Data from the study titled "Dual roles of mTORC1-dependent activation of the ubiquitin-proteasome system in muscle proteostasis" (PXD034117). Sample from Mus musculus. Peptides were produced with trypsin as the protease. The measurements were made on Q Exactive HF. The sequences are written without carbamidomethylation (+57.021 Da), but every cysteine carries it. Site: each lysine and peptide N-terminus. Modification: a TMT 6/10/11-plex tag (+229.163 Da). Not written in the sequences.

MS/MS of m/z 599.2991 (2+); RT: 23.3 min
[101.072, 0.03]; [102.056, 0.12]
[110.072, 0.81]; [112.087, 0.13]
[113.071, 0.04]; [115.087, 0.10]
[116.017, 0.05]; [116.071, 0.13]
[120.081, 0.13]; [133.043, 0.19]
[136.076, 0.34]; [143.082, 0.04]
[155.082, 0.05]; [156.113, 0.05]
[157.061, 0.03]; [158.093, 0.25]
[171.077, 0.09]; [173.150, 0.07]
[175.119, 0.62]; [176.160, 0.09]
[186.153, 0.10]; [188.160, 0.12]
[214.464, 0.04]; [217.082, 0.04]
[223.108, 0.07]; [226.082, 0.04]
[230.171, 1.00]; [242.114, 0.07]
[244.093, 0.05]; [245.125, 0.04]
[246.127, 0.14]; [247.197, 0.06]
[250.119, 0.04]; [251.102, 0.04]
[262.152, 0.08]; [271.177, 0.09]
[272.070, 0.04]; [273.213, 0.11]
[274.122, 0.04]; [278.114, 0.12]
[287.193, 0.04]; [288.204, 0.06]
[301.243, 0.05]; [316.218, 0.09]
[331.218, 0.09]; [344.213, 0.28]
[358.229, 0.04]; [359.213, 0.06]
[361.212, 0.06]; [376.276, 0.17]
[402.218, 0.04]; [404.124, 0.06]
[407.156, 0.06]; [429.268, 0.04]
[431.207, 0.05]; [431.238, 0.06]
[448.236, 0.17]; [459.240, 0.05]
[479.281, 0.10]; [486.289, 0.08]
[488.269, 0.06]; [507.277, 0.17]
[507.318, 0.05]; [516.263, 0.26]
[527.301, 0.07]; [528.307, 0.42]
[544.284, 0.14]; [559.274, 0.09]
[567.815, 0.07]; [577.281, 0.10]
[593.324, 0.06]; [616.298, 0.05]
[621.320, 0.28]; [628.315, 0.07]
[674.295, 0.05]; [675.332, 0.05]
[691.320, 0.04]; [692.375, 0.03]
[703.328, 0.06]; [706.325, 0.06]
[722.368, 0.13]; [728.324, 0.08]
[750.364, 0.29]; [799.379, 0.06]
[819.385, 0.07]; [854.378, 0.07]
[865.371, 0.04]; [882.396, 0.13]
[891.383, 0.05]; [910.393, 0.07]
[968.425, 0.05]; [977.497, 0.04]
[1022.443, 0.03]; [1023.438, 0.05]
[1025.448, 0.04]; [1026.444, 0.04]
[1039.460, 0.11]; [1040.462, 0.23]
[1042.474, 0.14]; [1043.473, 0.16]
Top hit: NYNECIR
Probability: 99%
Theoretical neutral mass: 1196.5811 Da | Precursor error: +2.1 ppm | Bond coverage: 6 of 6 | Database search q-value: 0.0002 | Source protein: Ubiquitin-conjugating enzyme E2 Z (Ube2z, Q3UE37)
Fragment ions: 175.119 y1+, 288.204 y2+, 448.236 y3+, 577.281 y4+, 691.320 y5+, 854.378 y6+, 344.213 b1+, 507.277 b2+, 621.320 b3+, 750.364 b4+, 910.393 b5+, 158.093 y1-NH3+, 271.177 y2-NH3+, 431.207 y3-NH3+, 674.295 y5-NH3+, 316.218 a1+, 479.281 a2+, 593.324 a3+, 722.368 a4+, 882.396 a5+, 404.124 internal-NEC, 407.156 internal-YNE, 102.056 imm E, 112.087 imm R-NH3, 133.043 imm C(cam), 136.076 imm Y, 230.171 intact tag